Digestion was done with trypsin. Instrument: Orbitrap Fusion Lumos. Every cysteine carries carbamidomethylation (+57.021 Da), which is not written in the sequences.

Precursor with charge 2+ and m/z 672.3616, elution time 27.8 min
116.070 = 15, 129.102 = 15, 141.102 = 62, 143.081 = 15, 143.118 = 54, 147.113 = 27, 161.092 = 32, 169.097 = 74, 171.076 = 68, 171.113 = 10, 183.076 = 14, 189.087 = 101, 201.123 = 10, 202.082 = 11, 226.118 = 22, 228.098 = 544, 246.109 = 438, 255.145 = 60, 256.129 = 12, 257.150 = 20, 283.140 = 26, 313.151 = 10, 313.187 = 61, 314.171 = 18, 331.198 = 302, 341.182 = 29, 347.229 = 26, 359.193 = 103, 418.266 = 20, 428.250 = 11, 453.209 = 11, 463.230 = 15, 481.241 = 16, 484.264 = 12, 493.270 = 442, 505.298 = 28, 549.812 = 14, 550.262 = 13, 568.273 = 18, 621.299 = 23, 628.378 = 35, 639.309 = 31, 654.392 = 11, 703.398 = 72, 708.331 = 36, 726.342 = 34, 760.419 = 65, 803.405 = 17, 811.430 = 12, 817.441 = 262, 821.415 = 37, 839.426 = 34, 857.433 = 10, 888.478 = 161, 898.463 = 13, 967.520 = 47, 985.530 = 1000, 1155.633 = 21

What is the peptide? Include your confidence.
#1 STGLPAGGPTSASIK: almost certain, 99%

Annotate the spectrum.
147.113: y(1)
347.229: y(3)
418.266: y(4)
505.298: y(5)
703.398: y(7)
760.419: y(8)
817.441: y(9)
888.478: y(10)
985.530: y(11)
493.270: y(11) 2+
549.812: y(12) 2+
1155.633: y(13)
189.087: b(2)
246.109: b(3)
359.193: b(4)
839.426: b(10)
129.102: y(1)-H2O
967.520: y(11)-H2O
484.264: y(11)-H2O 2+
171.076: b(2)-H2O
228.098: b(3)-H2O
341.182: b(4)-H2O
821.415: b(10)-H2O
161.092: a(2)
331.198: a(4)
811.430: a(10)
141.102: internal PA-CO
143.118: internal GL-CO
169.097: internal PA
171.113: internal GL
201.123: internal SI
226.118: internal PAG
256.129: internal GPT
283.140: internal PAGG
313.151: internal GGPT
481.241: internal PAGGPT

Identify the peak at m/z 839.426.
Assignment for m/z 839.426: b(10), i.e. the first 10 residues (STGLPAGGPT), charge 1+.

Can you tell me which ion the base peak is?
The signal at m/z 985.530 corresponds to y(11), namely the last 11 residues (PAGGPTSASIK), charge 1+.